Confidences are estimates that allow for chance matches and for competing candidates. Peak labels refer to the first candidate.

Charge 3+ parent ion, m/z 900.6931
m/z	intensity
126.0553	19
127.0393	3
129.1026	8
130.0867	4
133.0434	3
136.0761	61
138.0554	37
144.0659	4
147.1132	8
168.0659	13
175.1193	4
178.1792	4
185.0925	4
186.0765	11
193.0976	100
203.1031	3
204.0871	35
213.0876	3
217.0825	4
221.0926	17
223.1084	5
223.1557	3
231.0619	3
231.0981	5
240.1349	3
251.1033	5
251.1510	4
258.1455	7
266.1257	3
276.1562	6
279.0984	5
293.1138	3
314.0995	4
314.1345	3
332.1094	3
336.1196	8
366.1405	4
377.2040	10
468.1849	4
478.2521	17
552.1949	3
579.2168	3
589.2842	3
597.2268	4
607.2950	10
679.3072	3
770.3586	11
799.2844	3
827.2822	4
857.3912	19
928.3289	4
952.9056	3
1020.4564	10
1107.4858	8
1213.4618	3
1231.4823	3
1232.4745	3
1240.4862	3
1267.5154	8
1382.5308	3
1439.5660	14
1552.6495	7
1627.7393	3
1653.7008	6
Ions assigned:
  147.11 y1 +K
  276.16 y2 +E
  377.20 y3 +T
  478.25 y4 +T
  607.30 y5 +E
  770.36 y6 +Y
  857.39 y7 +S
  1020.46 y8 +Y
  1107.49 y9 +S
  1267.52 y10 +C(+57.02)
  1439.57 y12 +GD
  1552.65 y13 +L
  1653.70 y14 +T
  952.91 y17++ +GGH
  1240.49 y22++
  221.09 b2 +GY
  336.12 b3 +D
  552.19 b5 +DT
  129.10 y1-H2O
  130.09 y1-NH3
  258.15 y2-H2O
  589.28 y5-H2O
  1231.48 y22-H2O++
  193.10 a2
  185.09 int. TT-H2O
  203.10 int. TT
  213.09 int. TE-H2O
  217.08 int. DT
  223.11 int. SY-CO
  231.06 int. DD
  231.10 int. TE
  251.10 int. SY
  279.10 int. YD
  293.11 int. YE
  314.10 int. DDT-H2O
  332.11 int. DDT
  133.04 immonium C(cam)
  136.08 immonium Y
Peptide call: GYDDTEDGGHTLGDC(+57.02)SYSYETTEK
Reliability: 99%
Theoretical neutral mass: 2699.0453 Da
Error: +4.5 ppm
Intensity explained: 68%
Bond coverage: 17 of 23
From protein: Microtubule-associated protein 1B (Map1b, P14873)
Protein's organism: Mus musculus
Precursor neutral mass: 2699.057 Da
Termini: one end was not made by the enzyme

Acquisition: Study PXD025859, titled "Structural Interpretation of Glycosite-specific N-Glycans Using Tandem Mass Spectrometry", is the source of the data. Conditions of this sample: organism: Mus musculus; material: brain; treatment: sialidase. Protein cleavage by trypsin. Which instrument and fragmentation? Orbitrap Fusion Lumos and HCD.